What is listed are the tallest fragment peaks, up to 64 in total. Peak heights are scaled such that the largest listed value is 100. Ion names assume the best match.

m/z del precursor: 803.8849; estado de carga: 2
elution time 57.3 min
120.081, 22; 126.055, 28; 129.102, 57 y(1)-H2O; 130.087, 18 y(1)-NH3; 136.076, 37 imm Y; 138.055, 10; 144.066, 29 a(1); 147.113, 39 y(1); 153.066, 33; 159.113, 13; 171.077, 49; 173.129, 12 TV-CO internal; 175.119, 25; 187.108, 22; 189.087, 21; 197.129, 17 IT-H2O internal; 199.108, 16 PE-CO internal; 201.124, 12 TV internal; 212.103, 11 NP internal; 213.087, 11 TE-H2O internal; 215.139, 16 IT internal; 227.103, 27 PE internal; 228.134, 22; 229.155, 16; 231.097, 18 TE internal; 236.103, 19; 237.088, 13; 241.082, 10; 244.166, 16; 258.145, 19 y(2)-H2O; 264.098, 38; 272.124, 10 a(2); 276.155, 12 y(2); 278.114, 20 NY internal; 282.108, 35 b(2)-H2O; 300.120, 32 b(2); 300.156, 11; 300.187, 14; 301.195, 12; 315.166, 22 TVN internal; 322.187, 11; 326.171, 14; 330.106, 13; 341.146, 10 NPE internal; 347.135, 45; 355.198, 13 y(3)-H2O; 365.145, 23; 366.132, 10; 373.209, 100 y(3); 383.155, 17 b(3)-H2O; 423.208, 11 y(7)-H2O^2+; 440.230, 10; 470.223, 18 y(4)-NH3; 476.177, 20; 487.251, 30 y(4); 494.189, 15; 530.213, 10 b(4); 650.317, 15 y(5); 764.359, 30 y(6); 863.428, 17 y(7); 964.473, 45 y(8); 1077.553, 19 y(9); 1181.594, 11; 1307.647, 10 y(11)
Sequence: (ac)-EQTEITVNYNPEK (high)
Modifications: acetylation on the N-terminus
Formula: C69H107N17O27
Calculated mass: 1605.7522 Da
Share of listed intensity explained: 59%
Backbone bonds with an ion: 10 of 12
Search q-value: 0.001
Protein match: Probable cytosol aminopeptidase (pepA, Q73QZ3)
Residues: 127-139
Observed mass: 1605.755 Da

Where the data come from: The sample material stems from Treponema denticola ATCC 35405. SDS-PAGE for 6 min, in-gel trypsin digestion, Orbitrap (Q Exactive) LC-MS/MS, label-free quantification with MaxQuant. Sample conditions: strain: ATCC 35405. The protease used was trypsin. MS2 spectra: HCD, acquired on Q Exactive.